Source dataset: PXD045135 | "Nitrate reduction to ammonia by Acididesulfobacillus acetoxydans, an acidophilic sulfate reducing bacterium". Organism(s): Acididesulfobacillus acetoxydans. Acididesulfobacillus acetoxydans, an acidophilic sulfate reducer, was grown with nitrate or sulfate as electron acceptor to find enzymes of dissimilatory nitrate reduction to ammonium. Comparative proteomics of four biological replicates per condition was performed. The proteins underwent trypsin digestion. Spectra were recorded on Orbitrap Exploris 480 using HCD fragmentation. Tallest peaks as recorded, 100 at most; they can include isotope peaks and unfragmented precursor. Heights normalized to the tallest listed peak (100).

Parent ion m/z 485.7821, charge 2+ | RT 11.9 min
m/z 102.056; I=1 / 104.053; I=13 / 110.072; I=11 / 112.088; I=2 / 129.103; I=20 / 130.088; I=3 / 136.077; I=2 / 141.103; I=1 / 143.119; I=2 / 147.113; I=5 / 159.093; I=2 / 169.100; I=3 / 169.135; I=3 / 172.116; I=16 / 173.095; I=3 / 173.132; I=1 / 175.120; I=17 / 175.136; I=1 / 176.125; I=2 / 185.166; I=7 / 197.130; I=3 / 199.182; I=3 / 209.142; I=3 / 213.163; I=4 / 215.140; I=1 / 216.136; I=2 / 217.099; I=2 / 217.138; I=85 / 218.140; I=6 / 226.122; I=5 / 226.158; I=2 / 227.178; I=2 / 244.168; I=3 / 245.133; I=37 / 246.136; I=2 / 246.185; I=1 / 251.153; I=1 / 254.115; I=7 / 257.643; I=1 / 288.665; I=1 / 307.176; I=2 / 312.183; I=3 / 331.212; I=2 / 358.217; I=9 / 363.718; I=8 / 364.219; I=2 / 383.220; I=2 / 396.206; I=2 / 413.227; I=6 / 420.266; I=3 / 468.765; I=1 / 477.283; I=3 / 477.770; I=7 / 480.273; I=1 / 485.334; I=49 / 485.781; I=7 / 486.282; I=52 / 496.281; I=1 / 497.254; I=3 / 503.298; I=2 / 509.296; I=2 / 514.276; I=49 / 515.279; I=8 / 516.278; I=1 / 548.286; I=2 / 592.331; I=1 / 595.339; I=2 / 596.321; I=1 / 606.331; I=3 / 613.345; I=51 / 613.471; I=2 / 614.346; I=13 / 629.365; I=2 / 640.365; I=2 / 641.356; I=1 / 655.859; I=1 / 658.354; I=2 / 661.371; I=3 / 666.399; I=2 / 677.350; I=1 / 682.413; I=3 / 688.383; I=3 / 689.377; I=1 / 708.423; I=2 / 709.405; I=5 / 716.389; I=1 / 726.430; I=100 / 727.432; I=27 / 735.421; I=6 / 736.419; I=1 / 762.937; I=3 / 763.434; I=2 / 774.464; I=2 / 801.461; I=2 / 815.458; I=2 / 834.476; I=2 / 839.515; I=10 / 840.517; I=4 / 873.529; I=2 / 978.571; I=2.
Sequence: MILVTTHR [confident, 99%]
Mods: none; Molecular formula: C42H75N13O11S; Backbone bonds with an ion: 7 of 7; Source protein: UDP-N-acetylglucosamine 2-epimerase (non-hydrolyzing) (DEACI_0363, A0A8S0XAE5); Protein positions: 208-215; Species: Acididesulfobacillus acetoxydans; Observed mass: 969.550 Da
Matched peaks: 104.053 imm(M), 110.072 imm(H), 112.088 imm(R-NH3), 175.120 y(1), 176.125 y(1) isotope, 185.166 LV-CO internal, 199.182 IL-CO internal, 213.163 LV internal, 217.138 a(2), 218.140 a(2) isotope, 227.178 IL internal, 245.133 b(2), 246.136 b(2) isotope, 257.643 y(4)++, 307.176 y(5)++, 312.183 y(2), 358.217 b(3), 363.718 y(6)++, 364.219 y(6)++ isotope, 413.227 y(3), 485.781 prec++, 497.254 y(4)-NH3, 514.276 y(4), 515.279 y(4) isotope, 516.278 y(4) 2nd isotope, 595.339 y(5)-H2O, 596.321 y(5)-NH3, 613.345 y(5), 614.346 y(5) isotope, 708.423 y(6)-H2O, 709.405 y(6)-NH3, 726.430 y(6), 727.432 y(6) isotope, 839.515 y(7), 840.517 y(7) isotope